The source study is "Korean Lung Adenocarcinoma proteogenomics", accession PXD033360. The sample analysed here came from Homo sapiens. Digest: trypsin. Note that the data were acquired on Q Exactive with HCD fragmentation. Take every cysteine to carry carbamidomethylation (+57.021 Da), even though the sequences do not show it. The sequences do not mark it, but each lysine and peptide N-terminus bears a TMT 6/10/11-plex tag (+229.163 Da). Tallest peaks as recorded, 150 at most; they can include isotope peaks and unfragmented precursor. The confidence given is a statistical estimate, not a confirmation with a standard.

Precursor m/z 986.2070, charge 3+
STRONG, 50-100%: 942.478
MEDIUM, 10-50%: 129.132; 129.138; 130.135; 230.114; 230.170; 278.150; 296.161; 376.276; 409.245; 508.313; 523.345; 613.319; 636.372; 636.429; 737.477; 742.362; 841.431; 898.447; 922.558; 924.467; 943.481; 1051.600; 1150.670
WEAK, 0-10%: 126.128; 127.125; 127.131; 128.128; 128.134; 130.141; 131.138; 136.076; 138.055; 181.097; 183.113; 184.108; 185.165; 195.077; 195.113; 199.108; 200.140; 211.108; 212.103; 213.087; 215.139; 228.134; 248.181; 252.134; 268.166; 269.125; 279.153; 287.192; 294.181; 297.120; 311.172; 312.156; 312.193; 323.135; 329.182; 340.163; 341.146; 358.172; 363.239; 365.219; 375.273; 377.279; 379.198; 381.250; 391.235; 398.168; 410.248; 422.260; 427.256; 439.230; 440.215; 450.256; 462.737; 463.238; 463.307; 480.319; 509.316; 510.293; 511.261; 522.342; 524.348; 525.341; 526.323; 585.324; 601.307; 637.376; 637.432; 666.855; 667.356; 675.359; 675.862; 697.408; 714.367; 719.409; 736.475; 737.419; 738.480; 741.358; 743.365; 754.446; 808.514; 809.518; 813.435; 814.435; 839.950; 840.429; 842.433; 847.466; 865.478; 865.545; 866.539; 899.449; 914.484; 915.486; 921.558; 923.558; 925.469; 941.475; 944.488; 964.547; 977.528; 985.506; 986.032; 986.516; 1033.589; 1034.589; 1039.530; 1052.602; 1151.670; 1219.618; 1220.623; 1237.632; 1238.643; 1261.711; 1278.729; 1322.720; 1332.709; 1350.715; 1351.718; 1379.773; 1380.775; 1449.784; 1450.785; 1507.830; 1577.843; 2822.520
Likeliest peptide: GYYEVTPPTLVQTQVEGGATLFK, probability 99%
PTMs: only the fixed ones
Monoisotopic mass: 2955.5999 Da
Backbone bonds with an ion: 20 of 22
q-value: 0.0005
Source protein: Asparagine--tRNA ligase, cytoplasmic (NARS1, O43776)
Position in protein: 264-286
Species: Homo sapiens
Neutral mass: 2955.599 Da
Peaks accounted for: {"376.276": "y1", "523.345": "y2", "636.429": "y3", "737.477": "y4", "808.514": "y5", "922.558": "y7", "1051.600": "y8", "1150.670": "y9", "1278.729": "y10", "1379.773": "y11", "1507.830": "y12", "287.192": "b1", "450.256": "b2", "613.319": "b3", "742.362": "b4", "841.431": "b5", "942.478": "b6", "1039.530": "b7", "1237.632": "b9", "1350.715": "b10", "1449.784": "b11", "1577.843": "b12", "1033.589": "y8-H2O", "1261.711": "y10-NH3", "924.467": "b6-H2O", "1219.618": "b9-H2O", "1332.709": "b10-H2O", "422.260": "a2", "585.324": "a3", "714.367": "a4", "813.435": "a5", "914.484": "a6", "1322.720": "a10", "181.097": "internal TP-H2O", "195.113": "internal PP", "199.108": "internal TP", "200.140": "internal VQ-CO", "212.103": "internal QT-H2O", "215.139": "internal TL", "228.134": "internal VQ", "230.114": "internal QT", "278.150": "internal TPP-H2O", "294.181": "internal PTL-H2O", "296.161": "internal TPP", "311.172": "internal VQT-H2O", "312.193": "internal PTL", "329.182": "internal VQT", "340.163": "internal QTQ-H2O", "358.172": "internal QTQ", "409.245": "internal PPTL", "508.313": "internal PPTLV", "636.372": "internal PPTLVQ", "136.076": "immonium Y", "230.170": "tag ion", "126.128": "reporter ion", "127.125": "reporter ion", "127.131": "reporter ion", "128.128": "reporter ion", "128.134": "reporter ion", "129.132": "reporter ion", "129.138": "reporter ion", "130.135": "reporter ion", "130.141": "reporter ion", "131.138": "reporter ion", "279.153": "internal TPP-H2O isotope", "377.279": "y1 isotope", "410.248": "internal PPTL isotope", "509.316": "internal PPTLV isotope", "524.348": "y2 isotope", "637.376": "internal PPTLVQ isotope", "637.432": "y3 isotope", "738.480": "y4 isotope", "743.365": "b4 isotope", "809.518": "y5 isotope", "814.435": "a5 isotope", "842.433": "b5 isotope", "915.486": "a6 isotope", "923.558": "y7 isotope", "925.469": "b6-H2O isotope", "943.481": "b6 isotope", "944.488": "b6 2nd isotope", "1034.589": "y8-H2O isotope", "1052.602": "y8 isotope", "1151.670": "y9 isotope", "1220.623": "b9-H2O isotope", "1238.643": "b9 isotope", "1351.718": "b10 isotope", "1380.775": "y11 isotope", "1450.785": "b11 isotope"}